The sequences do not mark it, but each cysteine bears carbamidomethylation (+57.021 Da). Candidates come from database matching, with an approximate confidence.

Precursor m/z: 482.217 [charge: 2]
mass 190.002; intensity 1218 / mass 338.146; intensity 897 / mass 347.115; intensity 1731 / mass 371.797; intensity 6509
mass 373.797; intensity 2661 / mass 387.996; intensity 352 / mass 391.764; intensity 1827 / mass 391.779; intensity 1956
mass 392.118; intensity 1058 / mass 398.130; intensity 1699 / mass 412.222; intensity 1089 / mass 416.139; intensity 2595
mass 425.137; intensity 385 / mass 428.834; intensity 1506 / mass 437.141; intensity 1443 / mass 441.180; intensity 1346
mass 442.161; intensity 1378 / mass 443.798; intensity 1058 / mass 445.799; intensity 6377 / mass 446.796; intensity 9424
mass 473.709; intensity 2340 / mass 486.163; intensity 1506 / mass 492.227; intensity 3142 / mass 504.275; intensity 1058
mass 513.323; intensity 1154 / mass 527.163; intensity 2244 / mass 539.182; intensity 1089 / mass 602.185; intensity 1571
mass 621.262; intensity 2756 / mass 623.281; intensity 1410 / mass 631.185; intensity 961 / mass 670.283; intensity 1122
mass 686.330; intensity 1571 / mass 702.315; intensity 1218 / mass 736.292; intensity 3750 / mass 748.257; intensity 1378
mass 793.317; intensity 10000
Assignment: GLGDENCAK
ID confidence: 99%
Other candidates: none
Mods: only the fixed ones
Theoretical neutral mass: 962.4127 Da
Explained intensity: 29%
Bonds covered: 4 of 8
Protein match: nitrate reductase (quinone) (narG, Q577B4)
Neutral mass: 962.419 Da
Matched peaks:
int GDEN	416.139
prec-NH3++	473.709
y4	492.227
y5	621.262
y6	736.292
y7	793.317

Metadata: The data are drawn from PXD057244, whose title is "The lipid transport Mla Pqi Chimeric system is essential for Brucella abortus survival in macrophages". Sample origin: Brucella abortus. Sample conditions: material: cell lysate; extract: Strep-tag affinity pull-down of MpcA (MagStrep XT beads). Digestion enzyme: trypsin. Mass spectrometer used: timsTOF Pro.